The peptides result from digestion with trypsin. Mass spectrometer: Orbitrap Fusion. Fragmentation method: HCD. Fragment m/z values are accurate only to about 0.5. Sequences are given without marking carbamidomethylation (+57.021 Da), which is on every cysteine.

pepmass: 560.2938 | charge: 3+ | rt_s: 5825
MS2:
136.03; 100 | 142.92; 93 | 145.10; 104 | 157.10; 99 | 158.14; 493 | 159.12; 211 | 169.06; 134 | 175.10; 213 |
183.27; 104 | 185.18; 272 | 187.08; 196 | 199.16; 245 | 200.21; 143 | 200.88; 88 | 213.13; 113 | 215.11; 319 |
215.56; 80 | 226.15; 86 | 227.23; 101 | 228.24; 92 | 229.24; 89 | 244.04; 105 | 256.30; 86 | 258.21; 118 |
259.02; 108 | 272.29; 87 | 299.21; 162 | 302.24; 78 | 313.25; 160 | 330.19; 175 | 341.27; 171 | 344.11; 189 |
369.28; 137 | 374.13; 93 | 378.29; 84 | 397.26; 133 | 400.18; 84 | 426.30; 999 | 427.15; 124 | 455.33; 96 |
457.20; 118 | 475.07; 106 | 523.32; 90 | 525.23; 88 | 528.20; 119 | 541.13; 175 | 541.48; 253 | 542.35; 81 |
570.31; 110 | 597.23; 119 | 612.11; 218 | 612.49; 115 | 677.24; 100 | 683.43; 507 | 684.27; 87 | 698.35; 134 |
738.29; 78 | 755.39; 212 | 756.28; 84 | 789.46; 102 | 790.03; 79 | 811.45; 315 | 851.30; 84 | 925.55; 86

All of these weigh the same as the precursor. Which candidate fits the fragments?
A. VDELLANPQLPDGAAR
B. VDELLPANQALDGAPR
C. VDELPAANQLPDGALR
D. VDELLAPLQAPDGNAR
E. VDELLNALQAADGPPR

Answer: E
b and y ion matches: 10 for A, 12 for B, 8 for C, 9 for D and 17 for E.

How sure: 99%
Fragment assignments: 157.10 -> y1-H2O, 158.14 -> y1-NH3, 175.10 -> y1, 187.08 -> a2, 215.11 -> b2, 272.29 -> y2, 344.11 -> b3, 369.28 -> y3, 426.30 -> y4, 427.15 -> y4 M+1, 457.20 -> b4, 523.32 -> y5-H2O, 541.13 -> y5, 570.31 -> b5, 612.11 -> y12++, 683.43 -> y7, 738.29 -> b7-NH3, 755.39 -> b7, 756.28 -> b7 M+1, 811.45 -> y8